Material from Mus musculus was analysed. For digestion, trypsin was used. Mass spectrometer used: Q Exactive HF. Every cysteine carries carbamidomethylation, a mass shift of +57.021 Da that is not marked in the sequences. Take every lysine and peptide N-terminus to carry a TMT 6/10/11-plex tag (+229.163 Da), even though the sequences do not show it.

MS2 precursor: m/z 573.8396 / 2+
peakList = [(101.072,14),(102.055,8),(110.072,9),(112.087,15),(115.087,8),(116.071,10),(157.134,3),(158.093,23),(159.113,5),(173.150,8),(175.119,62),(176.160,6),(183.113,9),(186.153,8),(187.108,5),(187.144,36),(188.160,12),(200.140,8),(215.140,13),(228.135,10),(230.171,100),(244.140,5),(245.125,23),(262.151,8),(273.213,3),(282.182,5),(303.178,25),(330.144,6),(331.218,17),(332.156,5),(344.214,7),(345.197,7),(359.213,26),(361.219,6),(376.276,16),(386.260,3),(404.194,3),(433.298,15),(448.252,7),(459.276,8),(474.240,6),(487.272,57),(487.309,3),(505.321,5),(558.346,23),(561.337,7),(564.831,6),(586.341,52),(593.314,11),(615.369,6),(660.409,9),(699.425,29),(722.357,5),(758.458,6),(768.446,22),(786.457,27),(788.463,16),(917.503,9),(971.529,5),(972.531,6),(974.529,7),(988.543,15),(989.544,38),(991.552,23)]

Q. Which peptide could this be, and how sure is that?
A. EQVLSVSR
Estimated probability: 0.99

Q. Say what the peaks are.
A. 230.171 (tag ion) | 175.119 (y1+) | 487.272 (b2+) | 586.341 (b3+) | 699.425 (b4+) | 786.457 (b5+) | 359.213 (b1+) | 558.346 (a3+) | 158.093 (y1-NH3+) | 245.125 (y2-NH3+) | 768.446 (b5-H2O+) | 331.218 (a1+) | 788.463 (y7+) | 112.087 (immonium R-NH3) | 101.072 (immonium Q) | 228.135 (internal QV) | 660.409 (y6+) | 262.151 (y2+) | 200.140 (internal QV-CO) | 459.276 (a2+) | 102.055 (immonium E) | 561.337 (y5+) | 448.252 (y4+) | 361.219 (y3+) | 758.458 (a5+) | 564.831 (prec-H2O++) | 159.113 (internal SV-CO) | 244.140 (y2-H2O+) | 187.108 (internal SV)

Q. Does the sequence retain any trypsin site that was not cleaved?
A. Zero.

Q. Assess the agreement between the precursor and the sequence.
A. +3.4 ppm, based on a calculated m/z of 573.8376.